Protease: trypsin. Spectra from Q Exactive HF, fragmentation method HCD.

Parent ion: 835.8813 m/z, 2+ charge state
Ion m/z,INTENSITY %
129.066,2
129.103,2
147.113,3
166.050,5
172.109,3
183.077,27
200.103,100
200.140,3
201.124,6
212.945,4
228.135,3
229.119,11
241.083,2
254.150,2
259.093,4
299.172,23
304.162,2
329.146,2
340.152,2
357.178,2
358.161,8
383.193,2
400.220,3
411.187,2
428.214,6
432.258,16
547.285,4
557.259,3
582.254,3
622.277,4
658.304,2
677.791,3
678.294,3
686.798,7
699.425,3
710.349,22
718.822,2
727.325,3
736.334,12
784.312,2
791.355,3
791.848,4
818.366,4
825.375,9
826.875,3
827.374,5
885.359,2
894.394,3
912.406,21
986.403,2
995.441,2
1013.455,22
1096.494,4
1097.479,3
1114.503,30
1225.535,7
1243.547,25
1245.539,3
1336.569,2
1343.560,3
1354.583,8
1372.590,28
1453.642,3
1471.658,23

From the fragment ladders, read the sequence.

The precursor at m/z 835.8813 with charge 2+ has a neutral mass of 1669.748 Da.

y series, read from the C-terminus, beginning at water plus a proton (19.018):
y1 147.113: +128.095 = K
y3 432.258: +285.145 = maybe E + R, or V + W; order not shown
y4 547.285: +115.027 = D
y5 710.349: +163.064 = Y
y6 825.375: +115.026 = D
y7 912.406: +87.031 = S
y8 1013.455: +101.049 = T
y9 1114.503: +101.048 = T
y10 1243.547: +129.044 = E
y11 1372.590: +129.043 = E
y12 1471.658: +99.068 = V
Final y -> MH+: 199.10 = maybe A + Q; order not shown

Reading from the N-terminal end, the b series starts at a proton (1.007):
b2 200.103: +199.096 = maybe A + Q; order not shown
b3 299.172: +99.069 = V
b4 428.214: +129.042 = E
b5 557.259: +129.045 = E
b6 658.304: +101.045 = T

Reading, N- to C-terminus: (199.096 Da)VEETTSDYD(285.145 Da)K (unresolved stretches are given as masses).

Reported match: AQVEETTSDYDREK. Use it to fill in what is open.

The gap of 199.096 is AQ, calculated 199.096.
The gap of 285.145 is RE, calculated 285.144.
Its calculated mass is 1669.743 Da, and the precursor gives 1669.748.

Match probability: 0.99
Marked peaks: 129.103 [y1-H2O], 147.113 [y1], 172.109 [a2], 183.077 [b2-NH3], 200.103 [b2], 200.140 [int. QV-CO], 201.124 [int. VE-CO], 228.135 [int. QV], 229.119 [int. VE], 241.083 [int. EE-H2O], 259.093 [int. EE], 299.172 [b3], 340.152 [int. VEE-H2O], 357.178 [int. QVE], 358.161 [int. VEE], 400.220 [a4], 411.187 [b4-NH3], 428.214 [b4], 432.258 [y3], 547.285 [y4], 557.259 [b5], 622.277 [y10²⁺], 658.304 [b6], 677.791 [y11-H2O²⁺], 678.294 [y11-H2O²⁺ 13C], 686.798 [y11²⁺], 710.349 [y5], 727.325 [y12-H2O²⁺], 736.334 [y12²⁺], 791.355 [y13-H2O²⁺], 791.848 [y13-NH3²⁺], 825.375 [y6], 826.875 [parent-H2O²⁺], 827.374 [parent-NH3²⁺], 894.394 [y7-H2O], 912.406 [y7], 995.441 [y8-H2O], 1013.455 [y8], 1096.494 [y9-H2O], 1097.479 [y9-NH3], 1114.503 [y9], 1225.535 [y10-H2O], 1243.547 [y10], 1354.583 [y11-H2O], 1372.590 [y11], 1453.642 [y12-H2O], 1471.658 [y12]